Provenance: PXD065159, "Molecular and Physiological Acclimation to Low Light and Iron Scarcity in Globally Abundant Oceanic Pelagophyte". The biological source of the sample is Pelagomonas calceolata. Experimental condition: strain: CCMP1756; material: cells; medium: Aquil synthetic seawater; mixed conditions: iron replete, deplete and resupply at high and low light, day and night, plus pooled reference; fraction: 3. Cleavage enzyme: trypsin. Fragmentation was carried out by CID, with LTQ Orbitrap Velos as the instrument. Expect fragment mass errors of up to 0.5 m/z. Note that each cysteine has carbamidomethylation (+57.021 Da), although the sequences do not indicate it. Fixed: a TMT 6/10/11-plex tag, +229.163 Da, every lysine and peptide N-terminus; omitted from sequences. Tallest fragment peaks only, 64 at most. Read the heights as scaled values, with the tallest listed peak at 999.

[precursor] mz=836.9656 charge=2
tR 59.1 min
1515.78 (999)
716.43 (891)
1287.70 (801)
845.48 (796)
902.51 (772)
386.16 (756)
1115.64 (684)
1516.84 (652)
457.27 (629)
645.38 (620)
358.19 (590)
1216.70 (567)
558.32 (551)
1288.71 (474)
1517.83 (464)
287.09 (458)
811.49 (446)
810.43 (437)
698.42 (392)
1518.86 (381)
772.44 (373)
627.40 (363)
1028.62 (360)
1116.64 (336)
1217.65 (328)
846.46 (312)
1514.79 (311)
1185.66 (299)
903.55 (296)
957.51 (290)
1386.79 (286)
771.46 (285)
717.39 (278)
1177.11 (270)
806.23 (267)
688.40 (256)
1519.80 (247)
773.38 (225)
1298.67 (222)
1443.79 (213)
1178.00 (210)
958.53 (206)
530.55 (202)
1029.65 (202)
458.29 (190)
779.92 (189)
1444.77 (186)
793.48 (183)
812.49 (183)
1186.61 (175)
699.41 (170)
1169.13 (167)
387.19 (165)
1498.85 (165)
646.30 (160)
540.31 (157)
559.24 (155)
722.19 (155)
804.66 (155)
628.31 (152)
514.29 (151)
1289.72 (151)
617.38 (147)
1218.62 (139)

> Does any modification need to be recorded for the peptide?
No modification to report.

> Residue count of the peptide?
Peptide length = 14 residues.

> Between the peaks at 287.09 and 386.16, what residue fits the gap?
The match is valine (V): gap 99.07, residue mass 99.07.

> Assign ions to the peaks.
771.46 → y6
957.51 → y8
1028.62 → y9
1115.64 → y10
1216.70 → y11
1287.70 → y12
1386.79 → y13
287.09 → b1
386.16 → b2
457.27 → b3
558.32 → b4
645.38 → b5
716.43 → b6
845.48 → b7
902.51 → b8
1185.66 → b10
1298.67 → b11
1498.85 → b13
540.31 → b4-H2O
627.40 → b5-H2O
698.42 → b6-H2O
358.19 → a2
617.38 → a5
688.40 → a6
387.19 → b2 M+1
458.29 → b3 M+1
559.24 → b4 M+1
628.31 → b5-H2O M+1
646.30 → b5 M+1
699.41 → b6-H2O M+1
717.39 → b6 M+1
846.46 → b7 M+1
903.55 → b8 M+1
958.53 → y8 M+1
1029.65 → y9 M+1
1116.64 → y10 M+1
1186.61 → b10 M+1
1217.65 → y11 M+1
1288.71 → y12 M+1

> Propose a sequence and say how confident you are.
GVATSAEGPWLSLR
Confidence: 0.99

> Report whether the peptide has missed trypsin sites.
No.